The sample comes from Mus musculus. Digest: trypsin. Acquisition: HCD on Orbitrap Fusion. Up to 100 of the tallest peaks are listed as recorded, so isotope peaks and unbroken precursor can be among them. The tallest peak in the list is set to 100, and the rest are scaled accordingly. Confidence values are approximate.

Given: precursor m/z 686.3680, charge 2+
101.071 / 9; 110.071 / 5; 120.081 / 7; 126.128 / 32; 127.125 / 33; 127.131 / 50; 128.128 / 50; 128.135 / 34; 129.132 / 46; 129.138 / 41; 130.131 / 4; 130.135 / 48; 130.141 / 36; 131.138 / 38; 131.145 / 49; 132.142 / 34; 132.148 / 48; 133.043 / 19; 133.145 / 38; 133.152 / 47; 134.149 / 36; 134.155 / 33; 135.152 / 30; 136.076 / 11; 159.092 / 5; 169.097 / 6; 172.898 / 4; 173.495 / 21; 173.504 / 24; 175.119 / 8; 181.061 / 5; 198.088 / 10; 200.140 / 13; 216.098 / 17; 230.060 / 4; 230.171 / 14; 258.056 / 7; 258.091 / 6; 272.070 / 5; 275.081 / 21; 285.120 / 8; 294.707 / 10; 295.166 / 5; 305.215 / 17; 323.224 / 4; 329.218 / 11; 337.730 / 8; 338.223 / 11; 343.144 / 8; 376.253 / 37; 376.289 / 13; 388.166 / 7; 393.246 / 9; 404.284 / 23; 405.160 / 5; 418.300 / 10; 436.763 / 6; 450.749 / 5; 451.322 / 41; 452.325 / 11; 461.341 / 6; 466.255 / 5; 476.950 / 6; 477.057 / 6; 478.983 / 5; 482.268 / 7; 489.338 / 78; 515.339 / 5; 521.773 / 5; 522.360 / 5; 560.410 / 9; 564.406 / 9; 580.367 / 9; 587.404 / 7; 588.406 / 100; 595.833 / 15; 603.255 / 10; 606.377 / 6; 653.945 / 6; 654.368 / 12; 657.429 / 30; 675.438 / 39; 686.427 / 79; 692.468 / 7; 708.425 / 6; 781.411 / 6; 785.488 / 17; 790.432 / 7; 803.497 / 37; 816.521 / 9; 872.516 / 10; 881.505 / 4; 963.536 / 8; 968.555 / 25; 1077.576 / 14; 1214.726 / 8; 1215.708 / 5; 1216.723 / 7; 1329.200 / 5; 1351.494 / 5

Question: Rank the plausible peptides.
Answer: (tmtpro)-ALVSQC(cam)NLY - 0.99

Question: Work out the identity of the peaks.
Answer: y2 (295.166), b1 (376.253), b2 (489.338), b3 (588.406), b4 (675.438), b5 (803.497), b6 (963.536), b7 (1077.576), b4-H2O (657.429), b5-H2O (785.488), a2 (461.341), a3 (560.410), internal C(cam)NL (388.166), Imm-Q (101.071), Imm-C(cam) (133.043), Imm-Y (136.076), cleaved tag (305.215), reporter ion (126.128), reporter ion (127.125), reporter ion (127.131), reporter ion (128.128), reporter ion (128.135), reporter ion (129.132), reporter ion (129.138), reporter ion (130.131), reporter ion (130.135), reporter ion (130.141), reporter ion (131.138), reporter ion (131.145), reporter ion (132.142), reporter ion (132.148), reporter ion (133.145), reporter ion (133.152), reporter ion (134.149), reporter ion (134.155), reporter ion (135.152)

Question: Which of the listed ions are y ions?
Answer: y2.

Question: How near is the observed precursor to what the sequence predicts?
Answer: The deviation from the calculated m/z of 686.3667 is +1.9 ppm.